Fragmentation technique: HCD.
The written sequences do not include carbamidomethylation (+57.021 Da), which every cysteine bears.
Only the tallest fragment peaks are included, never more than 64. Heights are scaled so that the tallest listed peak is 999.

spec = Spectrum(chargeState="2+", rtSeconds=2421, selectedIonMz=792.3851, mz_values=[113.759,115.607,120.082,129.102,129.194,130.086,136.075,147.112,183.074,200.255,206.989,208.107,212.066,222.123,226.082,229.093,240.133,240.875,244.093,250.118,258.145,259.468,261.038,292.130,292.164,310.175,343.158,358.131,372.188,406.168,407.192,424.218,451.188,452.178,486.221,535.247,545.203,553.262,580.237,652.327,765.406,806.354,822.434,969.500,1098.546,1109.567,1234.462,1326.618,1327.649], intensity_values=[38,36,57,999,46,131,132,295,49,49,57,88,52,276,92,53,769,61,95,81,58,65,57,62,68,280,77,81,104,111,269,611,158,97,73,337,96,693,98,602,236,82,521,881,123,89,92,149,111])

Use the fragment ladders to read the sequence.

The precursor's neutral mass is 1582.756 Da, given m/z 792.3851 and charge 2+.

With water plus a proton (19.018) as the starting point, the y ladder from the C-terminus reads:
y1 147.112: +128.094 = K
y2 310.175: +163.063 = Y
y3 424.218: +114.043 = N
y4 553.262: +129.044 = E
y5 652.327: +99.065 = V
y6 765.406: +113.079 = L/I
y7 822.434: +57.028 = G
y8 969.500: +147.066 = F
y9 1098.546: +129.046 = E
y11 1326.618: +228.072 = tentatively N + N
Gap between the last y ion and the whole peptide (MH+): 257.14 = a mass that would fit E + K, or R + T

b series, N-terminal end first, starting from the mass of a proton (1.007):
b2 258.145: +257.138 = a mass that would fit E + K, or R + T
b3 372.188: +114.043 = N

Between the cleavages of b 372.188 and y 1098.546, by the precursor mass: 114.04 = N

From these steps alone: (257.138 Da)NNEFGLVENYK. L = Leu or Ile.

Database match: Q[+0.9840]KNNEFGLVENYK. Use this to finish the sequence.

Q[+0.9840]K accounts for the 257.138 gap (calc. 257.138).
Total: 1582.763 Da calculated, 1582.756 Da from the precursor.

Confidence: 99%
Assignments: 147.11 -> y1 | 310.18 -> y2 | 424.22 -> y3 | 553.26 -> y4 | 652.33 -> y5 | 765.41 -> y6 | 822.43 -> y7 | 969.50 -> y8 | 1098.55 -> y9 | 1326.62 -> y11 | 258.15 -> b2 | 372.19 -> b3 | 129.10 -> y1-H2O | 130.09 -> y1-NH3 | 292.16 -> y2-H2O | 407.19 -> y3-NH3 | 535.25 -> y4-H2O | 240.13 -> b2-H2O | 226.08 -> NE-H2O internal | 229.09 -> NN internal | 244.09 -> NE internal | 343.16 -> VEN internal | 120.08 -> imm(F) | 136.08 -> imm(Y)